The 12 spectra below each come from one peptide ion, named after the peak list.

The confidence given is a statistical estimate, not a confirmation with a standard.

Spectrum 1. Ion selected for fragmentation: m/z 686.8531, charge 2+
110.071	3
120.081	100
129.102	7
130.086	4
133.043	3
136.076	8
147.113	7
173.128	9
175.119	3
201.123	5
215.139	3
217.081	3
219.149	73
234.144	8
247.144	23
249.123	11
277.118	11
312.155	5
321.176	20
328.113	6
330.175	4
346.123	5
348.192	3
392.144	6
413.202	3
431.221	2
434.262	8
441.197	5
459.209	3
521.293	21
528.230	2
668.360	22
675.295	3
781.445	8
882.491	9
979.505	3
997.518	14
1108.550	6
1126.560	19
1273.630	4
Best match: VFEDTLFSLSSK
Conf.: confident
Elemental formula: C63H97N13O21
Monoisotopic mass: 1371.6922 Da
Bond coverage: 11 of 11
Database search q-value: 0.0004
Peaks accounted for: immonium F 120.081 | y1-H2O 129.102 | y1-NH3 130.086 | y1 147.113 | internal SL-CO 173.128 | internal SL 201.123 | internal TL 215.139 | internal DT 217.081 | a2 219.149 | y2 234.144 | b2 247.144 | internal FE-CO 249.123 | internal FE 277.118 | y3 321.176 | internal EDT-H2O 328.113 | internal EDT 346.123 | a3 348.192 | internal FED 392.144 | y4 434.262 | internal EDTL 459.209 | y5 521.293 | y6 668.360 | y7 781.445 | y8 882.491 | y9-H2O 979.505 | y9 997.518 | y10-H2O 1108.550 | y10 1126.560 | y11 1273.630

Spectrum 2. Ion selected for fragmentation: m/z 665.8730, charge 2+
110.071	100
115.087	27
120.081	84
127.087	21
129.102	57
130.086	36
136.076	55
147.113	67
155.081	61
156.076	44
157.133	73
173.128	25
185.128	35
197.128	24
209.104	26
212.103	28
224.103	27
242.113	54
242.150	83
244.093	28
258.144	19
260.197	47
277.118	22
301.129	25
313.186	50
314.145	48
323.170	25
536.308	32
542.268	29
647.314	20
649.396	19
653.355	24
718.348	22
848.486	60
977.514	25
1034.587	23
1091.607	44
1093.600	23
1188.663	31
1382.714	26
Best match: AAPGSVAQLFEIK
Conf.: confident
Elemental formula: C61H99N15O18
Monoisotopic mass: 1329.7293 Da
Bond coverage: 8 of 12
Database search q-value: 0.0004
Peaks accounted for: a2 115.087 | immonium F 120.081 | y1-H2O 129.102 | y1-NH3 130.086 | y1 147.113 | internal PGS-H2O 224.103 | internal PGS 242.113 | internal SVA 258.144 | y2 260.197 | internal AQL 313.186 | y4 536.308 | y5 649.396 | y7 848.486 | y9 1034.587 | y10 1091.607 | y11 1188.663

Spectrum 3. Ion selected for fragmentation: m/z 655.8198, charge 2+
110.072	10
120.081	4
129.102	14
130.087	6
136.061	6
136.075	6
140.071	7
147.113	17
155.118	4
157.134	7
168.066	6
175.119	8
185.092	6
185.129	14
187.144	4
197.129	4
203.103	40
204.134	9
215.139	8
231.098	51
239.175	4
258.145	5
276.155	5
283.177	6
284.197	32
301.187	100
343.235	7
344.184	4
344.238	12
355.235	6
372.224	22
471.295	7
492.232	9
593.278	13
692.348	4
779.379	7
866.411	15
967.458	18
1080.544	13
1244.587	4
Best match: TELTSSVTSEEK
Conf.: confident
Elemental formula: C53H91N13O25
Monoisotopic mass: 1309.6249 Da
Bond coverage: 9 of 11
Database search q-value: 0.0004
Peaks accounted for: y1-H2O 129.102 | y1-NH3 130.087 | y1 147.113 | a2 203.103 | b2 231.098 | y2-H2O 258.145 | y2 276.155 | b3 344.184 | y4 492.232 | y5 593.278 | y6 692.348 | y7 779.379 | y8 866.411 | y9 967.458 | y10 1080.544

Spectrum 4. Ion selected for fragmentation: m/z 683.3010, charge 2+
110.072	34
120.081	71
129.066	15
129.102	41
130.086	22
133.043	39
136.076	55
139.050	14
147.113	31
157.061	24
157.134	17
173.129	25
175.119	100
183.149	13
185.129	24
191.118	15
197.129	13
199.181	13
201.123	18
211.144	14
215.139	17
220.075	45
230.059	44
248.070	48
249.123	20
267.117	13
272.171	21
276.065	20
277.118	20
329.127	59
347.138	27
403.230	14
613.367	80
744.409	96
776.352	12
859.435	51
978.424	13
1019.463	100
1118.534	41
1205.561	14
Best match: C(cam)SVC(cam)DMPILDR
Conf.: confident
Elemental formula: C54H92N16O19S3
Monoisotopic mass: 1364.5887 Da
Bond coverage: 8 of 10
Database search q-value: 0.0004
Peaks accounted for: a1 133.043 | y1 175.119 | internal PI-CO 183.149 | internal PI 211.144 | a2 220.075 | b2-H2O 230.059 | b2 248.070 | internal C(cam)D 276.065 | b3-H2O 329.127 | b3 347.138 | y3 403.230 | y5 613.367 | y6 744.409 | y7 859.435 | y8 1019.463 | y9 1118.534 | y10 1205.561

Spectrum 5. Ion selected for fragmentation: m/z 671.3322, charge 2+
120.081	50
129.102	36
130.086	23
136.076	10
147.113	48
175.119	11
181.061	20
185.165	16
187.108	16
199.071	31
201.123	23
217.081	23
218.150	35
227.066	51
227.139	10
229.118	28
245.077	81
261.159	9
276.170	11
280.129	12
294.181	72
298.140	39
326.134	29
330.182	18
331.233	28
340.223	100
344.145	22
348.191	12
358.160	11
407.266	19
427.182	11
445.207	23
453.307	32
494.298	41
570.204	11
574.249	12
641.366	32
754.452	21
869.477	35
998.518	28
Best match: EDVEDLFSIFK
Conf.: confident
Elemental formula: C62H92N12O21
Monoisotopic mass: 1340.6500 Da
Bond coverage: 9 of 10
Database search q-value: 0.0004
Peaks accounted for: immonium F 120.081 | y1-H2O 129.102 | y1-NH3 130.086 | y1 147.113 | internal SI 201.123 | a2 217.081 | b2-H2O 227.066 | internal VE 229.118 | b2 245.077 | internal LF 261.159 | y2-H2O 276.170 | y2 294.181 | b3-H2O 326.134 | internal LFS-H2O 330.182 | b3 344.145 | internal LFS 348.191 | internal EDL 358.160 | y3 407.266 | y4 494.298 | b5-H2O 570.204 | y5 641.366 | y6 754.452 | y7 869.477 | y8 998.518

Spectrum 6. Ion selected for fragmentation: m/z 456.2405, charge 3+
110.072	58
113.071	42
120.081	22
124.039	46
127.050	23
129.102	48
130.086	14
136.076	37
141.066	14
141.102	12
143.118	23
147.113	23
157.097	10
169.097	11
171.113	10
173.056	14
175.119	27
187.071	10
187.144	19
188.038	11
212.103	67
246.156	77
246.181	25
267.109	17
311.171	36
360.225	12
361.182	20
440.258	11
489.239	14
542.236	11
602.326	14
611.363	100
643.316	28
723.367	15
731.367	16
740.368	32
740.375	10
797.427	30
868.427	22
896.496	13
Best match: GDQGIVGEPGRPGK
Conf.: fairly confident
Elemental formula: C57H95N19O20
Monoisotopic mass: 1365.7001 Da
Bond coverage: 5 of 13
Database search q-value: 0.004
Peaks accounted for: y1-H2O 129.102 | y1-NH3 130.086 | y1 147.113 | b2 173.056 | y4-NH3 440.258 | y6 611.363 | y8 797.427 | y9 896.496

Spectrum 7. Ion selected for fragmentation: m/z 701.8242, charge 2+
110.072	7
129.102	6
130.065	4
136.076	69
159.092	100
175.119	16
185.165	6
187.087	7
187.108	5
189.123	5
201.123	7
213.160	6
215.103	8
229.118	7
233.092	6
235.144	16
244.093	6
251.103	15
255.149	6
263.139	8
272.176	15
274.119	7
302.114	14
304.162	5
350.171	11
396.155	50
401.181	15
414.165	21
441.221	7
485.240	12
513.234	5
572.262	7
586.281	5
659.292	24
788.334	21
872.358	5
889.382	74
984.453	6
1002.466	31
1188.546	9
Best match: VDWLTESMHER
Conf.: confident
Elemental formula: C60H91N17O20S
Monoisotopic mass: 1401.6347 Da
Bond coverage: 9 of 10
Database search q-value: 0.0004
Peaks accounted for: immonium H 110.072 | immonium W 159.092 | y1 175.119 | a2 187.108 | b2 215.103 | internal DW-CO 274.119 | internal DW 302.114 | y2 304.162 | b3 401.181 | y3 441.221 | y4 572.262 | y5 659.292 | y6 788.334 | y7-NH3 872.358 | y7 889.382 | y8-H2O 984.453 | y8 1002.466 | y9 1188.546

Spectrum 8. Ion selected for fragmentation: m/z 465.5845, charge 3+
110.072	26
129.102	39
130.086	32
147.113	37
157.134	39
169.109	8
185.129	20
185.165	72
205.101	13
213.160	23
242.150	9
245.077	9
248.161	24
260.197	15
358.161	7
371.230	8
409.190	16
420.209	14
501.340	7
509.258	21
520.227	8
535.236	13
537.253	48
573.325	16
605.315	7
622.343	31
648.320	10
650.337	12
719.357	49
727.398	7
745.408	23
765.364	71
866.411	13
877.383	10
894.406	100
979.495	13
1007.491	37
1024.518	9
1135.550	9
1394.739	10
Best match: HRDQLDELQLK
Conf.: confident
Elemental formula: C59H99N19O20
Monoisotopic mass: 1393.7314 Da
Bond coverage: 8 of 10
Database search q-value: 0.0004
Peaks accounted for: immonium H 110.072 | y1-H2O 129.102 | y1-NH3 130.086 | y1 147.113 | b3^2 205.101 | internal QL 242.150 | internal DE 245.077 | y2 260.197 | internal LDE 358.161 | y3-NH3 371.230 | b3 409.190 | y4 501.340 | a4 509.258 | b4-NH3 520.227 | b4 537.253 | a5 622.343 | b5 650.337 | y6-H2O 727.398 | y6 745.408 | b6 765.364 | a7 866.411 | b7-NH3 877.383 | b7 894.406 | a8 979.495 | b8 1007.491 | b9 1135.550 | p 1394.739

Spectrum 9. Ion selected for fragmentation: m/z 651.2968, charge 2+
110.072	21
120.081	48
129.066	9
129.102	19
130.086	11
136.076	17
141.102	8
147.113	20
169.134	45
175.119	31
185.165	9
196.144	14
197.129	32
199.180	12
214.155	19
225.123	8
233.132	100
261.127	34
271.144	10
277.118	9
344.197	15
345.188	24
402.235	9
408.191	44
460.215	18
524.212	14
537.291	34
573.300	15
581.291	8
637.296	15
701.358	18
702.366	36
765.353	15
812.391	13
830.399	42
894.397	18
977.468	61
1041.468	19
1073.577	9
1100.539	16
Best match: M(ox)LFEQIDSM(ox)R
Conf.: confident
Elemental formula: C54H88N14O19S2
Monoisotopic mass: 1300.5792 Da
Bond coverage: 6 of 9
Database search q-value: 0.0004
Peaks accounted for: immonium F 120.081 | y1 175.119 | b2-CH4SO 197.129 | a2 233.132 | b2 261.127 | b3-CH4SO 344.197 | y3-CH4SO 345.188 | b3 408.191 | y4-CH4SO 460.215 | y4 524.212 | y5-CH4SO 573.300 | y5 637.296 | y6-CH4SO 701.358 | y6 765.353 | y7-CH4SO 830.399 | y7 894.397 | y8-CH4SO 977.468 | y8 1041.468

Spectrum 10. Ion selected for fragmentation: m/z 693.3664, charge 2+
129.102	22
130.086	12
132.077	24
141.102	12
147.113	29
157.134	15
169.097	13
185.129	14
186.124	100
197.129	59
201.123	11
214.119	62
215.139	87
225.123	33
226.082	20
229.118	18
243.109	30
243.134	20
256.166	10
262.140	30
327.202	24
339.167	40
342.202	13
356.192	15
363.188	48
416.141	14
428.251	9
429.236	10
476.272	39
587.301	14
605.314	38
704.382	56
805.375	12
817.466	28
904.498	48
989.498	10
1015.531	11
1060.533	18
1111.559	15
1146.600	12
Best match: NVIAAIDANDIEK
Conf.: fairly confident
Elemental formula: C59H100N16O22
Monoisotopic mass: 1384.7198 Da
Bond coverage: 3 of 12
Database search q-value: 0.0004
Peaks accounted for: y1-H2O 129.102 | y1-NH3 130.086 | y1 147.113 | a2 186.124 | b2 214.119 | internal IAA 256.166 | b3 327.202 | internal DAND 416.141

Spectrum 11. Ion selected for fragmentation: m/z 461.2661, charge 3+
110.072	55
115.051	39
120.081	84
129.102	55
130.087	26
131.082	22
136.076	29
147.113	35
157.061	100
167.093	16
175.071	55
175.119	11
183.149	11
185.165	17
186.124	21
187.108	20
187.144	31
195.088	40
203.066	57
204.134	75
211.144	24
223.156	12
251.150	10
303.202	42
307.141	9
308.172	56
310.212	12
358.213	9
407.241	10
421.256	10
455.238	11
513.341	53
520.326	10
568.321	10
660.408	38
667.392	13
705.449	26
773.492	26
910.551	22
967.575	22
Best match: SDVLGHIFPLVGK
Conf.: confident
Elemental formula: C65H104N16O17
Monoisotopic mass: 1380.7765 Da
Bond coverage: 9 of 12
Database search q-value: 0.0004
Peaks accounted for: immonium H 110.072 | immonium F 120.081 | y1-H2O 129.102 | y1-NH3 130.087 | y1 147.113 | internal GH-CO 167.093 | a2 175.071 | internal PL-CO 183.149 | y2-H2O 186.124 | y2-NH3 187.108 | internal GH 195.088 | b2 203.066 | y2 204.134 | internal PL 211.144 | internal HI-CO 223.156 | internal HI 251.150 | y3 303.202 | internal LGH 308.172 | internal PLV 310.212 | internal IFP 358.213 | internal VLGH 407.241 | internal LGHI 421.256 | internal GHIF 455.238 | y5 513.341 | y6 660.408 | y7 773.492 | y8 910.551 | y9 967.575

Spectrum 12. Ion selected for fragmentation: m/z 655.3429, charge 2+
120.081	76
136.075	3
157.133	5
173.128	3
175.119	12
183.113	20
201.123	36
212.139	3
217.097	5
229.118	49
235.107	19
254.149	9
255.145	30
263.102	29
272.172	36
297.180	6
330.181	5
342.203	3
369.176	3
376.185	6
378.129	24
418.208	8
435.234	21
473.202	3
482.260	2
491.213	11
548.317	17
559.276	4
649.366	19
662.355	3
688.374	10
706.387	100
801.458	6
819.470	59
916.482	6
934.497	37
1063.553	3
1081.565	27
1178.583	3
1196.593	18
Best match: LDFDLGTLYPR
Conf.: confident
Elemental formula: C61H92N14O18
Monoisotopic mass: 1308.6714 Da
Bond coverage: 10 of 10
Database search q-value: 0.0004
Peaks accounted for: immonium F 120.081 | immonium Y 136.075 | y1 175.119 | a2 201.123 | b2 229.118 | internal DF-CO 235.107 | y2-NH3 255.145 | internal DF 263.102 | y2 272.172 | b3 376.185 | internal DFD 378.129 | y3-NH3 418.208 | y3 435.234 | b4-H2O 473.202 | b4 491.213 | y4 548.317 | y5 649.366 | y6-H2O 688.374 | y6 706.387 | y7-H2O 801.458 | y7 819.470 | y8-H2O 916.482 | y8 934.497 | y9-H2O 1063.553 | y9 1081.565 | y10-H2O 1178.583 | y10 1196.593

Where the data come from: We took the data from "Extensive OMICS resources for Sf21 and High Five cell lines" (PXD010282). The study covers Spodoptera frugiperda and Trichoplusia ni. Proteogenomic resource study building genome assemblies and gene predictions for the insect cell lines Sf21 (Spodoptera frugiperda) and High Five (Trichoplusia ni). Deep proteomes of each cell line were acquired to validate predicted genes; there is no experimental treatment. Enzyme: trypsin. Charge deconvolution was applied to those fragments whose charge was readable.